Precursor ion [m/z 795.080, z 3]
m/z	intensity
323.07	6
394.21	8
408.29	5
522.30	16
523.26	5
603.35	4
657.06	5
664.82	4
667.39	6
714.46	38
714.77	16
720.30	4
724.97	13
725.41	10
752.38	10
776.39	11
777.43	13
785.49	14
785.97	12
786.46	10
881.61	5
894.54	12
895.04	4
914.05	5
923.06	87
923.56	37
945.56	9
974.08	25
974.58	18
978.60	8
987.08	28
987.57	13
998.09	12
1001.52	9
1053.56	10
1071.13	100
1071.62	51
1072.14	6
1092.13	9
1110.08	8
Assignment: QNPAQGPLEDRENALLDYVLK, 90%
Mods: none; Elemental formula: C104H167N29O35; Monoisotopic mass: 2382.2179 Da; Backbone bonds with an ion: 7 of 20; Neutral mass: 2382.218 Da; Stretches of unproven order: Q1-N2, P3-A4, P7-E9, R11-D17, Y18-K21
Peak assignments: 323.07 b3-NH3, 394.21 b4-NH3, 522.30 y4, 523.26 y4 isotope, 667.39 y11++, 714.46 y19+++, 724.97 y12++, 894.54 y15++, 914.05 y16-H2O++, 923.06 y16++, 987.08 y17++, 1053.56 b19-H2O++, 1071.13 y19++, 1110.08 b20-H2O++

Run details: Sample species: Acidithiobacillus caldus. Experimental condition: material: planktonic cells. Proteins were subjected to digestion with trypsin. For these measurements the instrument was LTQ Orbitrap Elite. Fragment m/z values are accurate only to about 0.5.